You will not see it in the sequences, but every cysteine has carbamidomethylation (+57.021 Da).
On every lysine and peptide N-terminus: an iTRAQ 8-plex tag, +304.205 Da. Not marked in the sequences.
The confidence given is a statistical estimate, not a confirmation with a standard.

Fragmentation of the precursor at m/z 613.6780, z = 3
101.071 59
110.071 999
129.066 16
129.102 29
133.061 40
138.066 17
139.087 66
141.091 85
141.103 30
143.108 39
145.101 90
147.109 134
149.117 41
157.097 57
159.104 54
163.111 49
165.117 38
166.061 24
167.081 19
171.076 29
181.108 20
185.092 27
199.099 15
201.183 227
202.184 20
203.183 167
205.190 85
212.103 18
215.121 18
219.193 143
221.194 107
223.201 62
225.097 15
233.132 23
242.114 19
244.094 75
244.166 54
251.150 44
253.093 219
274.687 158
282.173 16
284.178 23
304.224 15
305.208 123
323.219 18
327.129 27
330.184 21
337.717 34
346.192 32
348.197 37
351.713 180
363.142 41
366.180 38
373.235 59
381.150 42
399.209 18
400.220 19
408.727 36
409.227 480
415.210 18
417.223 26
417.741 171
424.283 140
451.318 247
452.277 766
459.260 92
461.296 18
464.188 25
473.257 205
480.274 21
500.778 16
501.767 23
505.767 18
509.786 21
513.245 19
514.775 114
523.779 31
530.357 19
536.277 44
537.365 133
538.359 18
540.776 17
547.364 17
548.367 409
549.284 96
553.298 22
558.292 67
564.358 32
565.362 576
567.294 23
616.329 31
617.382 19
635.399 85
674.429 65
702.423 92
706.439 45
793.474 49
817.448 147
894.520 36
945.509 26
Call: FIHDQTSASPK
How sure: near certain, 99%
PTMs: only the fixed ones
Cleavages seen: 10 of 10
Neutral mass: 1838.012 Da
Assignments:
imm(Q): 101.071
imm(H): 110.071
internal SP-CO: 157.097
internal SP-H2O: 167.081
internal SP: 185.092
internal HD-CO: 225.097
internal DQ: 244.094
internal IH: 251.150
internal HD: 253.093
y2++: 274.687
b3++: 351.713
internal HDQ: 381.150
b4-H2O++: 400.220
b4++: 409.227
a1: 424.283
y1: 451.318
b1: 452.277
b5++: 473.257
b6-H2O++: 514.775
b6++: 523.779
y2-H2O: 530.357
a2: 537.365
y2: 548.367
b7-H2O++: 558.292
b2: 565.362
b7++: 567.294
y3-H2O: 617.382
y3: 635.399
a3: 674.429
b3: 702.423
y4: 706.439
y5: 793.474
b4: 817.448
y6: 894.520
b5: 945.509

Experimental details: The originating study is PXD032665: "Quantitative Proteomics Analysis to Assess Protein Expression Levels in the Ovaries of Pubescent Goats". The sample under study is from Capra hircus. The study compares ovarian protein abundance between prepubertal and pubertal goats of an indigenous breed to find proteins linked to puberty onset. Left ovaries from three prepubertal and three pubertal goats were labelled with iTRAQ, pooled and analysed together by LC-MS/MS. The sample: strain: Anhui white goat; material: ovary; itraq mix: prepubertal and pubertal ovaries. Proteins were digested with trypsin. Analysis was carried out on Q Exactive HF.